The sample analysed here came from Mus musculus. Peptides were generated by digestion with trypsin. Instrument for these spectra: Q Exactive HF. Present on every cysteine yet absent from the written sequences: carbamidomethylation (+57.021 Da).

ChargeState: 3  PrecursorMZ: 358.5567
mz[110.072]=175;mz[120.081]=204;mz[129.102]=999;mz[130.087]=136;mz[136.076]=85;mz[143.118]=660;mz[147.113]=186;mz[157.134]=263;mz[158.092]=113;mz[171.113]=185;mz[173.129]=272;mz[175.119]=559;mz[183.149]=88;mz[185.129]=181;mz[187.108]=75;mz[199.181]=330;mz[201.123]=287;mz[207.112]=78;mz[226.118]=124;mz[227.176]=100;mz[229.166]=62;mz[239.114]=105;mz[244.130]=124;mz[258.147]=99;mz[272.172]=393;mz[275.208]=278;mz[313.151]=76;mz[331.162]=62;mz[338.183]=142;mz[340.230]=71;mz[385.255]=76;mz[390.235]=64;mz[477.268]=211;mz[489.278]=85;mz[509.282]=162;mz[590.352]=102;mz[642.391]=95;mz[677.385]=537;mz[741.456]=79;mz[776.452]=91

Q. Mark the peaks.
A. 147.113 = y1, 275.208 = y2, 390.235 = y3, 477.268 = y4, 590.352 = y5, 677.385 = y6, 776.452 = y7, 227.176 = b2, 129.102 = y1-H2O, 130.087 = y1-NH3, 187.108 = y3-NH3(2+), 199.181 = a2, 258.147 = int. AVS, 313.151 = int. SDK-H2O, 331.162 = int. SDK

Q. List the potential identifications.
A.
1) ILAVSLSDKK - 99%

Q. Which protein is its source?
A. Complement C3 (C3, P01027), residues 804 to 813 (shared; other genes: 1).

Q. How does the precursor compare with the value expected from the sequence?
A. Calculated m/z: 358.5570; error: -0.9 ppm.

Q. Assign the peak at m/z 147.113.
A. m/z 147.113 = y1; the last residue (K), charge 1+.